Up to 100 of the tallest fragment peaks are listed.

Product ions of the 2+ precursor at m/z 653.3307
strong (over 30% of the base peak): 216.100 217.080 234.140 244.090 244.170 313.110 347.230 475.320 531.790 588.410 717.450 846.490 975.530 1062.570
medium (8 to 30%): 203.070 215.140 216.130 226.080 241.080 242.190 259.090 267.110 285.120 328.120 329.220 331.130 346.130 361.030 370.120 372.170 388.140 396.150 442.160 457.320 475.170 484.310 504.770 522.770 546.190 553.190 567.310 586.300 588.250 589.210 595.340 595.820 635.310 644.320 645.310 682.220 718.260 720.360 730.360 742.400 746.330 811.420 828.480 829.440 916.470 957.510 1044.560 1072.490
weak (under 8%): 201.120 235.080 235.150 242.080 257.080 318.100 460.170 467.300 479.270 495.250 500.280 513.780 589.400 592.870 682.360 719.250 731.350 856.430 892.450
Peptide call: DGASEEEIKLSK
Posterior probability: 99%
Mods: none
Elemental formula: C54H92N14O23
Precursor error: +0.7 ppm
Bond coverage: 9 of 11
Order taken from the database: L10-K12
Peak identities:
347.230,y3
475.320,y4
588.410,y5
717.450,y6
846.490,y7
975.530,y8
1062.570,y9
531.790,y9++
567.310,y10++
595.820,y11++
244.090,b3
331.130,b4
460.170,b5
589.210,b6
718.260,b7
216.130,y2-H2O
329.220,y3-H2O
457.320,y4-H2O
828.480,y7-H2O
957.510,y8-H2O
479.270,y8-H2O++
1044.560,y9-H2O
226.080,b3-H2O
313.110,b4-H2O
442.160,b5-H2O
216.100,a3
644.320,precursor-H2O++
475.170,int. SEEE

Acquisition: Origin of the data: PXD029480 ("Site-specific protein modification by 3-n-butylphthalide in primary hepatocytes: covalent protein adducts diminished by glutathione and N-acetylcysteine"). Sample species: Rattus norvegicus. The protease used was trypsin. The measurements were made on Q Exactive HF-X.